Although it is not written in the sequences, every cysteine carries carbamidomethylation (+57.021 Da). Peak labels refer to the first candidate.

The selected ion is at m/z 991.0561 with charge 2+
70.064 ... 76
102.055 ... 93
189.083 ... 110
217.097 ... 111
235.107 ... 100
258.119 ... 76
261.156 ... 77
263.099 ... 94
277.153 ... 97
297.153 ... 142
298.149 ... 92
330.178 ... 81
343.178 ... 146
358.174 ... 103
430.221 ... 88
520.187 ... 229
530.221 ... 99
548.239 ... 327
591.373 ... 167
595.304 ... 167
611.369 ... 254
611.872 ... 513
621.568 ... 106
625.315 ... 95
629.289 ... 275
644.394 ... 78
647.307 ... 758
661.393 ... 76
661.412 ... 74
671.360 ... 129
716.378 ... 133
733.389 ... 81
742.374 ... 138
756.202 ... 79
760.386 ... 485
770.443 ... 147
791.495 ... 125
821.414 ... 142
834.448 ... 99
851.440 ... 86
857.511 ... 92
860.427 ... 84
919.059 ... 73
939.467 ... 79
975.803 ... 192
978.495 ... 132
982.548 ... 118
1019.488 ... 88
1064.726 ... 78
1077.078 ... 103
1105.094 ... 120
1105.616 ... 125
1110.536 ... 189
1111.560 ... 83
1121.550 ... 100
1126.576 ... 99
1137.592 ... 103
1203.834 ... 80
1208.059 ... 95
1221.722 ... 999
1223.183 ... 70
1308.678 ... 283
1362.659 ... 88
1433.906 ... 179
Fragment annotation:
70.064	imm P
235.107	a2
263.099	b2
358.174	b3-18
530.221	b5-18
548.239	b5
611.369	y12^2
629.289	b6-18
647.307	b6
742.374	b7-18
760.386	b7
857.511	y8
982.548	p-17^2
1221.722	y12
1433.906	y14
Best hit: N(deam)FLGDVIPPGITIVAQAVR
Estimated confidence: 0.70

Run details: Enzyme used for proteolysis: trypsin. The fragmentation method was CID.